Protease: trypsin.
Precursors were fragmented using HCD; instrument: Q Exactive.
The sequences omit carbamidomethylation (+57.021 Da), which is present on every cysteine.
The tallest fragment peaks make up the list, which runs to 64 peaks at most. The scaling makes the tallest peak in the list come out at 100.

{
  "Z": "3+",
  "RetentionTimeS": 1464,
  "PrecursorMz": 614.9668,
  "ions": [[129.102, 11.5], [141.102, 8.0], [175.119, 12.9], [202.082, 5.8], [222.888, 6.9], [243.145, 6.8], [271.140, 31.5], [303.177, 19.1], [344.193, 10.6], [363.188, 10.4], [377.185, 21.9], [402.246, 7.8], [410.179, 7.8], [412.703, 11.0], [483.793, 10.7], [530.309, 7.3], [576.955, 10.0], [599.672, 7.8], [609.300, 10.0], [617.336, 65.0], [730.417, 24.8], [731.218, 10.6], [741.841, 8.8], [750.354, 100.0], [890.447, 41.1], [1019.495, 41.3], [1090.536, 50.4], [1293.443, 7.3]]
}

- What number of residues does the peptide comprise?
  Residue count: 15.

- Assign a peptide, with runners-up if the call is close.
  TK[GG]SNAHAECLSQVQR, 0.99

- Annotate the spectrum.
  y1 at 175.12 | int. SN at 202.08 | y2 at 303.18 | b2 at 344.19 | b6++ at 377.19 | y3 at 402.25 | int. SNAH at 410.18 | b7++ at 412.70 | y4 at 530.31 | y5 at 617.34 | y6 at 730.42 | y13-NH3++ at 741.84 | y13++ at 750.35 | y7 at 890.45 | y8 at 1019.50 | y9 at 1090.54

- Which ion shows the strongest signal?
  Assignment for m/z 750.354: y13++, i.e. the last 13 residues (SNAHAECLSQVQR), charge 2+.

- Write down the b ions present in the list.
  b2, b6 and b7.

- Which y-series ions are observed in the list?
  y1, y2, y3, y4, y5, y6, y7, y8, y9 and y13.

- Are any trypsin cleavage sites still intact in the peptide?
  No site was missed.